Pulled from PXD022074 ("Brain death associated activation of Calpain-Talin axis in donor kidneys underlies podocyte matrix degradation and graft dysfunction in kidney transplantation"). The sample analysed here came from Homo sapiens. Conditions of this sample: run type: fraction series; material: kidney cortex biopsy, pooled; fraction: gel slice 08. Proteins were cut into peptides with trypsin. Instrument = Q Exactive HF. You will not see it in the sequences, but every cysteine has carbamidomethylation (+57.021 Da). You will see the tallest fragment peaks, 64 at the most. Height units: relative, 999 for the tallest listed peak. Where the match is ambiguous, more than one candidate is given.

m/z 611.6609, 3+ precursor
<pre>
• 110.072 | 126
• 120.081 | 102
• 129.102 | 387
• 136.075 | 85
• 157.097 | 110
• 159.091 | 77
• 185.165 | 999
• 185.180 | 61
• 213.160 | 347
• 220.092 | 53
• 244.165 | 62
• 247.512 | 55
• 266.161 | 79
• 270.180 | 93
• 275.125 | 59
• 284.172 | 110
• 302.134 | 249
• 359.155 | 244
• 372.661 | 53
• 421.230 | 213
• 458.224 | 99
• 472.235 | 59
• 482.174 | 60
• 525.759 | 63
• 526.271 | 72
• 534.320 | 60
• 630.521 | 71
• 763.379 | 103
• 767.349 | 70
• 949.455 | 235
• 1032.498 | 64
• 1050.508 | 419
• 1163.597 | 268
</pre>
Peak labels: 284.17 [y2 +HK], 421.23 [y3 +H], 534.32 [y4 +I], 763.38 [y6 +ND], 949.46 [y7 +W], 1050.51 [y8 +T], 525.76 [y8++], 1163.60 [y9 +I], 213.16 [b2 +VL], 270.18 [b3 +G], 129.10 [y1-H2O], 266.16 [y2-H2O], 1032.50 [y8-H2O], 185.17 [a2], 157.10 [int(GV)], 275.13 [int(HH)], 302.13 [int(VSD)], 359.16 [int(GVSD)], 110.07 [imm(H)], 159.09 [imm(W)]
Best match: VLGVSDVITWNDIHHK
Probability correct: 99%
Other contenders: none
Calculated mass: 1831.9581 Da; Mass error: +1.5 ppm; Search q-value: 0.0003; Source protein: E3 ubiquitin-protein ligase DTX3L (DTX3L, Q8TDB6); Observed mass: 1831.961 Da; Order not shown by the fragments: V1-L2, V4-V7, N11-D12, H15-K16